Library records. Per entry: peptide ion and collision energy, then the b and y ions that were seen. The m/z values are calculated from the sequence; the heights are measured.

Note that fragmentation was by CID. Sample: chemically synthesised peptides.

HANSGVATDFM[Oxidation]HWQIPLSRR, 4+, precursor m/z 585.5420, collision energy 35
BEGIN PEAKS
166.114 : 1 <y2++>
175.119 : 5 <y1>
177.784 : 1 <y4+++>
209.103 : 17 <b2>
210.134 : 3 <y5+++>
234.104 : 2 <b5++>
266.172 : 1 <y4++>
283.638 : 5 <b6++>
290.515 : 1 <y7+++>
314.698 : 22 <y5++>
319.156 : 13 <b7++>
323.146 : 3 <b3>
331.220 : 2 <y2>
369.680 : 12 <b8++>
371.240 : 6 <y6++>
398.228 : 14 <y9+++>
410.178 : 6 <b4>
418.252 : 8 <y3>
427.194 : 5 <b9++>
435.269 : 11 <y7++>
447.240 : 8 <y10+++>
467.200 : 36 <b5>
490.879 : 4 <b13+++>
496.263 : 69 <y11+++>
528.309 : 48 <y8++>
531.336 : 8 <y4>
533.565 : 5 <b14+++>
534.605 : 16 <y12+++>
566.268 : 73 <b6>
568.288 : 100 <y13+++>
571.260 : 40 <b15+++>
574.245 : 66 <b11++>
591.967 : 6 <y14+++>
596.839 : 49 <y9++>
603.611 : 2 <b16+++>
624.989 : 9 <y15+++>
628.389 : 18 <y5>
637.305 : 27 <b7>
641.305 : 2 <b17+++>
643.997 : 14 <y16+++>
670.316 : 25 <b18+++>
670.356 : 25 <y10++>
673.007 : 11 <y17+++>
722.350 : 10 <b19+++>
734.701 : 26 <y19+++>
735.815 : 7 <b13++>
738.353 : 8 <b8>
741.473 : 5 <y6>
743.890 : 48 <y11++>
799.844 : 9 <b14++>
801.404 : 64 <y12++>
851.928 : 85 <y13++>
853.380 : 51 <b9>
856.386 : 13 <b15++>
869.532 : 2 <y7>
887.446 : 84 <y14++>
904.912 : 1 <b16++>
936.981 : 9 <y15++>
961.454 : 2 <b17++>
965.491 : 11 <y16++>
1000.448 : 5 <b10>
1055.611 : 1 <y8>
1066.029 : 1 <y18++>
1083.021 : 1 <b19++>
1101.547 : 1 <y19++>
END PEAKS

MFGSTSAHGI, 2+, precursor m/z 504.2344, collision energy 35
BEGIN PEAKS
189.123 : 1 <y2>
279.116 : 23 <b2>
293.153 : 1 <y6++>
326.182 : 2 <y3>
336.138 : 6 <b3>
365.180 : 1 <y8++>
397.219 : 4 <y4>
410.176 : 2 <b8++>
423.170 : 5 <b4>
438.687 : 11 <b9++>
438.714 : 11 <y9++>
484.251 : 10 <y5>
524.217 : 1 <b5>
585.299 : 10 <y6>
611.249 : 1 <b6>
672.331 : 7 <y7>
682.286 : 1 <b7>
729.353 : 100 <y8>
819.345 : 2 <b8>
876.367 : 17 <b9>
876.421 : 17 <y9>
END PEAKS

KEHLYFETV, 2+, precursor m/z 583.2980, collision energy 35
BEGIN PEAKS
219.134 : 14 <y2>
258.145 : 2 <b2>
336.179 : 1 <b5++>
348.177 : 3 <y3>
395.204 : 8 <b3>
409.713 : 2 <b6++>
474.235 : 12 <b7++>
495.245 : 9 <y4>
508.288 : 22 <b4>
519.251 : 1 <y8++>
524.759 : 100 <b8++>
658.308 : 11 <y5>
671.351 : 26 <b5>
771.392 : 3 <y6>
818.420 : 16 <b6>
908.451 : 3 <y7>
947.462 : 29 <b7>
1037.494 : 1 <y8>
1048.510 : 4 <b8>
END PEAKS

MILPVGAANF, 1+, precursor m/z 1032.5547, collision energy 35
BEGIN PEAKS
351.166 : 1 <y3>
358.216 : 1 <b3>
422.203 : 1 <y4>
455.269 : 1 <b4>
479.225 : 3 <y5>
554.337 : 5 <b5>
578.293 : 2 <y6>
611.359 : 5 <b6>
675.346 : 100 <y7>
682.396 : 12 <b7>
753.433 : 25 <b8>
788.430 : 38 <y8>
867.476 : 27 <b9>
901.514 : 2 <y9>
END PEAKS

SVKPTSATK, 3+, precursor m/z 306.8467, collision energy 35
BEGIN PEAKS
124.584 : 1 <y2++>
147.113 : 1 <y1>
160.102 : 4 <y3++>
187.108 : 18 <b2>
203.618 : 6 <y4++>
206.631 : 1 <b4++>
248.160 : 12 <y2>
254.142 : 1 <y5++>
257.155 : 7 <b5++>
300.671 : 15 <b6++>
302.669 : 1 <y6++>
315.203 : 1 <b3>
319.198 : 13 <y3>
336.190 : 2 <b7++>
366.716 : 100 <y7++>
386.714 : 1 <b8++>
406.230 : 12 <y4>
412.255 : 1 <b4>
416.250 : 8 <y8++>
507.277 : 1 <y5>
513.303 : 3 <b5>
600.335 : 1 <b6>
604.330 : 1 <y6>
671.372 : 1 <b7>
END PEAKS

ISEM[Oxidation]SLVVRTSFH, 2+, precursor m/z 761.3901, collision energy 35
BEGIN PEAKS
303.145 : 13 <y2>
330.166 : 5 <b3>
390.177 : 7 <y3>
423.235 : 1 <y7++>
477.201 : 7 <b4>
491.225 : 17 <y4>
516.281 : 3 <b9++>
523.293 : 3 <y9++>
564.233 : 16 <b5>
596.811 : 31 <y10++>
610.321 : 5 <b11++>
647.326 : 94 <y5>
661.332 : 44 <y11++>
677.317 : 12 <b6>
683.855 : 3 <b12++>
704.848 : 59 <y12++>
746.394 : 93 <y6>
776.386 : 7 <b7>
845.463 : 86 <y7>
875.454 : 10 <b8>
958.547 : 28 <y8>
1031.555 : 24 <b9>
1045.579 : 40 <y9>
1132.603 : 13 <b10>
1192.614 : 7 <y10>
1219.635 : 30 <b11>
1321.657 : 2 <y11>
1366.703 : 100 <b12>
1408.689 : 1 <y12>
END PEAKS

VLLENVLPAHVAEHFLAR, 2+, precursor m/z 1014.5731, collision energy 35
BEGIN PEAKS
326.244 : 1 <b3>
359.240 : 1 <y3>
455.286 : 1 <b4>
506.309 : 2 <y4>
540.291 : 1 <y9++>
569.329 : 3 <b5>
575.809 : 1 <y10++>
593.353 : 1 <b11++>
624.336 : 3 <y11++>
643.367 : 8 <y5>
668.398 : 7 <b6>
680.878 : 3 <y12++>
693.393 : 1 <b13++>
730.412 : 1 <y13++>
761.922 : 1 <b14++>
772.410 : 3 <y6>
781.482 : 5 <b7>
787.434 : 7 <y14++>
835.457 : 1 <b15++>
843.447 : 11 <y7>
851.955 : 4 <y15++>
878.535 : 1 <b8>
891.999 : 1 <b16++>
908.497 : 5 <y16++>
927.517 : 1 <b17++>
942.516 : 6 <y8>
949.572 : 1 <b9>
965.039 : 3 <y17++>
1079.574 : 7 <y9>
1086.631 : 4 <b10>
1150.612 : 4 <y10>
1185.699 : 6 <b11>
1247.664 : 100 <y11>
1256.736 : 2 <b12>
1360.748 : 30 <y12>
1385.779 : 6 <b13>
1459.817 : 4 <y13>
1522.838 : 2 <b14>
1573.860 : 3 <y14>
1669.906 : 2 <b15>
1702.902 : 1 <y15>
1782.990 : 1 <b16>
1815.986 : 1 <y16>
1854.027 : 2 <b17>
END PEAKS